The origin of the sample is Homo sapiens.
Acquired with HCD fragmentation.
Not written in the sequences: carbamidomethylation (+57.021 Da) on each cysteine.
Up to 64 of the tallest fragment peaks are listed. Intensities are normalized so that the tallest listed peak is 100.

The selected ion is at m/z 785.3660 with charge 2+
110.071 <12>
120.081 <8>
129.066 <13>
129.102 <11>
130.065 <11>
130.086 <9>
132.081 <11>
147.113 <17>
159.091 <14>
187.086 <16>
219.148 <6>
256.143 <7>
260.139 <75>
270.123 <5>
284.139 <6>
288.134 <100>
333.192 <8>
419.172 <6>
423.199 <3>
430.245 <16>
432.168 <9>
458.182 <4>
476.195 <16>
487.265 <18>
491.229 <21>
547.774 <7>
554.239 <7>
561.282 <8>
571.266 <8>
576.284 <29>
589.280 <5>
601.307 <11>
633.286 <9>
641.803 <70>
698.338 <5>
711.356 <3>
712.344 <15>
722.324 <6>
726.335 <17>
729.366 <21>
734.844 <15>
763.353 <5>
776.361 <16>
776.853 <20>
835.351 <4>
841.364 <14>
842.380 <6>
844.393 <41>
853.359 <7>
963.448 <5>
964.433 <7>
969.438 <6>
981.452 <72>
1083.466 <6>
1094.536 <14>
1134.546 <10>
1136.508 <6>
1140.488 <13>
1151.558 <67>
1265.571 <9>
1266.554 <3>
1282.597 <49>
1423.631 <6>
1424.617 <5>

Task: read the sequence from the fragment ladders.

The precursor ion at m/z 785.3660 carries charge 2+, so its neutral mass is 1568.717 Da.

Stepping through the y ions from the C-terminus, beginning from water plus a proton (19.018):
y1 147.113: +128.095 = K
y2 333.192: +186.079 = W
y3 430.245: +97.053 = P
y4 487.265: +57.020 = G
y5 601.307: +114.042 = N
y6 729.366: +128.059 = Q
y7 844.393: +115.027 = D
y8 981.452: +137.059 = H
y9 1094.536: +113.084 = L/I
y10 1151.558: +57.022 = G
y11 1282.597: +131.039 = M
How far from the last y ion to MH+? 287.13 = a gap that fits M + R, or T + W (order open)

b ions read from the N-terminal end; the starting point is a proton (1.007):
b2 288.134: +287.127 = a gap that fits M + R, or T + W (order open)
b3 419.172: +131.038 = M
b4 476.195: +57.023 = G
b5 589.280: +113.085 = L/I
b6 726.335: +137.055 = H
b7 841.364: +115.029 = D
b9 1083.466: +242.102 = a gap that fits N + Q (order open)
b10 1140.488: +57.022 = G
b12 1423.631: +283.143 = a gap that fits P + W (order open)
Gap between the last b ion and the whole peptide (MH+, less water): 128.08 = K

Together the steps give [287.127]MGLHDQNGPWK, with each open stretch written as its mass. I and L are not distinguished.

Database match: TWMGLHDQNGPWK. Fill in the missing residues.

TW accounts for the 287.127 gap (calc. 287.127).
Total: 1568.719 Da calculated, 1568.717 Da from the precursor.

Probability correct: 0.99
Interpreted peaks: 288.13 -> b2, 260.14 -> a2, 981.45 -> y8, 641.80 -> y11 2+, 1151.56 -> y10, 1282.60 -> y11, 844.39 -> y7, 576.28 -> y10 2+, 729.37 -> y6, 491.23 -> y8 2+, 776.85 -> precursor-NH3 2+, 487.27 -> y4, 726.34 -> b6, 147.11 -> y1, 776.36 -> precursor-H2O 2+, 430.25 -> y3, 476.20 -> b4, 734.84 -> y12 2+, 712.34 -> y6-NH3, 159.09 -> W immonium, 841.36 -> b7, 1094.54 -> y9, 1140.49 -> b10, 110.07 -> H immonium, 601.31 -> y5, 129.10 -> y1-H2O, 1265.57 -> y11-NH3, 633.29 -> y11-NH3 2+, 130.09 -> y1-NH3, 561.28 -> a5, 571.27 -> b5-H2O, 333.19 -> y2, 547.77 -> y9 2+, 256.14 -> PW-CO internal, 964.43 -> y8-NH3, 1423.63 -> b12, 419.17 -> b3, 284.14 -> PW internal, 1083.47 -> b9, 963.45 -> y8-H2O, 270.12 -> b2-H2O, 589.28 -> b5, 458.18 -> b4-H2O, 423.20 -> GLHD internal